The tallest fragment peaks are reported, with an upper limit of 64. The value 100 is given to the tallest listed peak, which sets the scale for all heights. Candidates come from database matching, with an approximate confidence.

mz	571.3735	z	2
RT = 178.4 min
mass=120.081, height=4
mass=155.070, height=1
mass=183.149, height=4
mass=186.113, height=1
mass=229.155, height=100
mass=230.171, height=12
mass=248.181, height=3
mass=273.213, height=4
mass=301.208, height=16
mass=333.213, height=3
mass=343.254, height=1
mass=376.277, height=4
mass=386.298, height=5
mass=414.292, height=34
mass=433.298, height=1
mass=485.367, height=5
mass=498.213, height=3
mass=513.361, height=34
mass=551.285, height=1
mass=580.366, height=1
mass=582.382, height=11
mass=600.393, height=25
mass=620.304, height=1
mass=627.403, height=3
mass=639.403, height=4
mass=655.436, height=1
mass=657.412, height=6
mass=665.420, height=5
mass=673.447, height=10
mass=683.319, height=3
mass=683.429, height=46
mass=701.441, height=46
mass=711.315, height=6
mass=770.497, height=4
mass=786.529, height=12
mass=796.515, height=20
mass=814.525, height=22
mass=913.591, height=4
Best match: (+229.16)-ALVSTLVPL
Confidence: near certain
Modified residues: a TMT 6/10/11-plex tag on the N-terminus
Matched intensity: 87%
Cleavages seen: 7 of 8
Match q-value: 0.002
From protein: Polymeric immunoglobulin receptor (PIGR, P01833)
Location: 639-647
Observed mass: 1140.732 Da
Cleavage: one end was not made by the enzyme
Residues whose order the peaks leave open: P8-L9
Fragment matches:
y2	229.155
cleaved tag	230.171
a1	273.213
b1	301.208
a2	386.298
b2	414.292
a3	485.367
b3	513.361
b4-H2O	582.382
b4	600.393
a5	673.447
b5-H2O	683.429
b5	701.441
a6	786.529
b6-H2O	796.515
b6	814.525
b7	913.591

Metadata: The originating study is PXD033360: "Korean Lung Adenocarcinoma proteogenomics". Taxonomy: Homo sapiens. Experimental condition: material: lung tissue; clinical group: never-smoker lung adenocarcinoma without EGFR or ALK alteration; extract: tryptic peptides, high-pH reversed-phase fraction, global proteome; fraction: 4. Digestion enzyme: trypsin. Tandem mass spectra were obtained on Q Exactive by means of HCD fragmentation.